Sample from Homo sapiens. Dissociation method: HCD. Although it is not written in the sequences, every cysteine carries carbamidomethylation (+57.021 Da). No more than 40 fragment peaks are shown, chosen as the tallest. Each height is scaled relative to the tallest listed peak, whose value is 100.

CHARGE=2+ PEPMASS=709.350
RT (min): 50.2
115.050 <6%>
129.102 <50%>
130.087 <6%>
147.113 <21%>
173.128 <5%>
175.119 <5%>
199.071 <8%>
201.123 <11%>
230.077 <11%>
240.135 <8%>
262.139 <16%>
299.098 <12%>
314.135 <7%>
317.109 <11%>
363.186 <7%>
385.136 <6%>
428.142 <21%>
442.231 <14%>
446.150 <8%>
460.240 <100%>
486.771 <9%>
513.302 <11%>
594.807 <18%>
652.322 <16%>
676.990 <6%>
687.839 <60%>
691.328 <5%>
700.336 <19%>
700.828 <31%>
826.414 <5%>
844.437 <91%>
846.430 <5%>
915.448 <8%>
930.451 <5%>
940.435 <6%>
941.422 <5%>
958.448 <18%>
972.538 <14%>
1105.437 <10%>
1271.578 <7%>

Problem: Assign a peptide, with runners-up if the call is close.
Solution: (carb)-ADSEKPSSIPTDK (0.99)

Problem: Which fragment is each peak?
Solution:
b1: 115.05
y1-H2O: 129.10
y1-NH3: 130.09
y1: 147.11
int. SI-CO: 173.13
int. SI: 201.12
b2: 230.08
y2: 262.14
b3-H2O: 299.10
int. PTD: 314.14
b3: 317.11
y3: 363.19
b4-H2O: 428.14
y4-H2O: 442.23
b4: 446.15
y4: 460.24
y9^2: 486.77
y11^2: 594.81
y12^2: 652.32
precursor-H2O^2: 700.34
precursor-NH3^2: 700.83
y8: 844.44
a9: 930.45
b9-H2O: 940.44
b9-NH3: 941.42
b9: 958.45
y9: 972.54
b12: 1271.58

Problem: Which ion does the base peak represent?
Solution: The peak at m/z 460.240 is y4: the last 4 residues (PTDK), charge 1+.

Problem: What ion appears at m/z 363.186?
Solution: The peak at m/z 363.186 is the ion y3, which here means the last 3 residues (TDK), charge 1+.

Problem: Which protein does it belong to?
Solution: Procollagen-lysine,2-oxoglutarate 5-dioxygenase 2 (PLOD2, O00469), residues 26 to 38.

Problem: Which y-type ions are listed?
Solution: y1, y2, y3, y4, y8, y9, y11 and y12.